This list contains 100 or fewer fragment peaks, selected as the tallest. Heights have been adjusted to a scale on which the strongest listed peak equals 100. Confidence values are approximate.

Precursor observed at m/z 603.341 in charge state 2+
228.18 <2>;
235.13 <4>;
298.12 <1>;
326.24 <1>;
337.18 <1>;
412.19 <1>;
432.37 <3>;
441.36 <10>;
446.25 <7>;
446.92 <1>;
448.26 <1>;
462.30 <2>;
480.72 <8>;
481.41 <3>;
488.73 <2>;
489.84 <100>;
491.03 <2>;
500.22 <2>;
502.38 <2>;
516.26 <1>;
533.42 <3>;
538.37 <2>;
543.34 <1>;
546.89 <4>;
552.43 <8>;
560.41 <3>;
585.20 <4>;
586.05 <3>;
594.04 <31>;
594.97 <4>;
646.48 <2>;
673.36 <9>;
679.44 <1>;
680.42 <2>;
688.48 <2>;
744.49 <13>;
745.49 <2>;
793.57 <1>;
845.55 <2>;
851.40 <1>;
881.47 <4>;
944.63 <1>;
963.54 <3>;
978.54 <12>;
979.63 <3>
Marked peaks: 432.37 [y4] | 560.41 [y5] | 673.36 [y6] | 744.49 [y7] | 881.47 [y8] | 441.36 [y8++] | 978.54 [y9] | 489.84 [y9++] | 546.89 [y10++] | 533.42 [b5] | 594.04 [precursor-H2O++] | 745.49 [y7 M+1] | 979.63 [y9 M+1]
Best match: INPHALQAVSR
ID confidence: 0.99
PTMs: none
Calculated mass: 1204.6677 Da
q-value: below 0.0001
Protein's organism: Staphylococcus aureus
Measured neutral mass: 1204.667 Da

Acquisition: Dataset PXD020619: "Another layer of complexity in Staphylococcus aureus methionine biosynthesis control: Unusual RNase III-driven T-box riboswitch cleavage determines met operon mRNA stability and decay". In terms of species, the sample is from Staphylococcus aureus subsp. aureus str. Newman. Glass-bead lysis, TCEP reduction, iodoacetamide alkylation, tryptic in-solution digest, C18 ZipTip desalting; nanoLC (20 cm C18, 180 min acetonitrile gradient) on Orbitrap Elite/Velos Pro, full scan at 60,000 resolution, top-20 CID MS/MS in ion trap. Conditions of this sample: strain: Newman; material: cells; medium: chemically defined medium without methionine; treatment: methionine addition after methionine deprivation; dose: 10 mM methionine; time: 240 min after methionine addition; method: Orbitrap Elite, label-free. Enzymatic digestion was performed using trypsin. The method of fragmentation was CID. Fragment tolerance: 0.5 m/z.